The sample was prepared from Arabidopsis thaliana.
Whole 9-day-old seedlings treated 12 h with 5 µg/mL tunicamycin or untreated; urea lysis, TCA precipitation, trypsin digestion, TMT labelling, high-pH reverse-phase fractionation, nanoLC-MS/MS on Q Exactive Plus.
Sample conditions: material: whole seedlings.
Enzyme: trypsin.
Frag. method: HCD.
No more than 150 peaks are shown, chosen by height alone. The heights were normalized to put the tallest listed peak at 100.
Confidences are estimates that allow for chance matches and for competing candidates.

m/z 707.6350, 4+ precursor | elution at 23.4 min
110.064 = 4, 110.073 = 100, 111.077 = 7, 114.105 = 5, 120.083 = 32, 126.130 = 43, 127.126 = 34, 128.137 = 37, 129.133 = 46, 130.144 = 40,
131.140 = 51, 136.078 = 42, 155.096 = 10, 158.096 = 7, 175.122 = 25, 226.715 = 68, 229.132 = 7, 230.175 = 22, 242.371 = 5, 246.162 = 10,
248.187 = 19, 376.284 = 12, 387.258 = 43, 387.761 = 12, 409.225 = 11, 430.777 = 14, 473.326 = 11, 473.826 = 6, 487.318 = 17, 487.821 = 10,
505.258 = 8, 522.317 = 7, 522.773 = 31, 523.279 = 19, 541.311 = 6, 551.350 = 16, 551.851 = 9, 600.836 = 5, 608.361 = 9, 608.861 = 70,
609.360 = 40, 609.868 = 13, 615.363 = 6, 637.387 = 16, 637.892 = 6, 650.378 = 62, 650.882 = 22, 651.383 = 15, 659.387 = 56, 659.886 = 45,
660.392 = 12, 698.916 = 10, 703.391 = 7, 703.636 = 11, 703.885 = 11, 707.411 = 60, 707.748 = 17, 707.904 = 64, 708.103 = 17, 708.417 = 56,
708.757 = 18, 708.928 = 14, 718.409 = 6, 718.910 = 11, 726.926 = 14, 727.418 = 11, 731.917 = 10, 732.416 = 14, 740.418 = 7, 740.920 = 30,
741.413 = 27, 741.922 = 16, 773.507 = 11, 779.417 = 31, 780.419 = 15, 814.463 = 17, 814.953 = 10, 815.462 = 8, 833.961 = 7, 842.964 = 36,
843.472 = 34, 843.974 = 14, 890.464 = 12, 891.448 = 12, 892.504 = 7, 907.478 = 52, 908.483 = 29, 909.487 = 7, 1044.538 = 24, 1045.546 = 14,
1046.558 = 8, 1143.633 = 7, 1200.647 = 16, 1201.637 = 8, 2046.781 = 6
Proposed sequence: [TMT6plex]-K[TMT6plex]ADSLQDTYFGVHQEQLYAR [almost certain]
Modified residues: a TMT 6/10/11-plex tag on the N-terminus and a TMT 6/10/11-plex tag on K1
Calculated mass: 2826.4706 Da
Mass error: +14.2 ppm
Intensity explained: 74%
Bond coverage: 17 of 19
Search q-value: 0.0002
Residues whose order the peaks leave open: K1-D3
Fragment annotation: 175.122 y1, 246.162 y2, 409.225 y3, 522.317 y4, 650.378 y5, 779.417 y6, 907.478 y7, 1044.538 y8, 522.773 y8^2+, 1143.633 y9, 1200.647 y10, 600.836 y10^2+, 773.507 b3, 387.258 b3^2+, 430.777 b4^2+, 487.318 b5^2+, 551.350 b6^2+, 608.861 b7^2+, 659.387 b8^2+, 740.920 b9^2+, 814.463 b10^2+, 842.964 b11^2+, 892.504 b12^2+, 158.096 y1-NH3, 229.132 y2-NH3, 890.464 y7-NH3, 731.917 b9-H2O^2+, 732.416 b9-NH3^2+, 833.961 b11-H2O^2+, 703.391 precursor-NH3^4+, 110.073 imm. H, 120.083 imm. F, 136.078 imm. Y, 230.175 tag ion, 126.130 tag reporter, 127.126 tag reporter, 128.137 tag reporter, 129.133 tag reporter, 130.144 tag reporter, 131.140 tag reporter, 111.077 imm. H iso1, 387.761 b3^2+ iso1, 487.821 b5^2+ iso1, 523.279 y8^2+ iso1, 551.851 b6^2+ iso1, 609.360 b7^2+ iso1, 609.868 b7^2+ iso2, 651.383 y5 iso1, 659.886 b8^2+ iso1, 660.392 b8^2+ iso2, 703.636 precursor-NH3^4+ iso1, 703.885 precursor-NH3^4+ iso2, 741.413 b9^2+ iso1, 741.922 b9^2+ iso2, 780.419 y6 iso1, 814.953 b10^2+ iso1, 815.462 b10^2+ iso2, 843.472 b11^2+ iso1, 843.974 b11^2+ iso2, 908.483 y7 iso1, 909.487 y7 iso2, 1045.546 y8 iso1, 1046.558 y8 iso2, 1201.637 y10 iso1